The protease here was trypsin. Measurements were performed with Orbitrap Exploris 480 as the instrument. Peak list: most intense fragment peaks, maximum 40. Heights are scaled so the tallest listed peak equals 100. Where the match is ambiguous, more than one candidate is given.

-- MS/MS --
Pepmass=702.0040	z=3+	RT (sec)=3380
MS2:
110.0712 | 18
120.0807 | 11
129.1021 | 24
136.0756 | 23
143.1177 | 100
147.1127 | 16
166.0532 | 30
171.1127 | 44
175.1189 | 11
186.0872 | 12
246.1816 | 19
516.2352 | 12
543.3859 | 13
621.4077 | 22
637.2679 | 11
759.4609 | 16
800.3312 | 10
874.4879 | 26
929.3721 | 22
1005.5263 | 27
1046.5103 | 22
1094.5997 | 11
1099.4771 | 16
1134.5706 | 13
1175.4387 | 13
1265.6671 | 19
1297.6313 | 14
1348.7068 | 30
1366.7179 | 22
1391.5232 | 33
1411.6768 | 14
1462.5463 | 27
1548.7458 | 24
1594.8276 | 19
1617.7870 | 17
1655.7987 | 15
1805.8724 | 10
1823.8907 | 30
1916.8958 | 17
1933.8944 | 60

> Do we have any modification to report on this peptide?
No, nothing to report.

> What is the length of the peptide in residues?
It contains 19 residues.

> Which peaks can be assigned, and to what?
147.1127 y1; 246.1816 y2; 543.3859 y5; 759.4609 y7; 874.4879 y8; 1005.5263 y9; 1134.5706 y10; 1297.6313 y11; 1411.6768 y12; 1548.7458 y13; 1933.8944 y17; 171.1127 b2; 1099.4771 b10; 129.1021 y1-H2O; 143.1177 a2; 186.0872 int AN; 110.0712 imm H; 136.0756 imm Y

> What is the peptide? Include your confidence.
AVANAEHNYEMDTDALIVK, probability 99%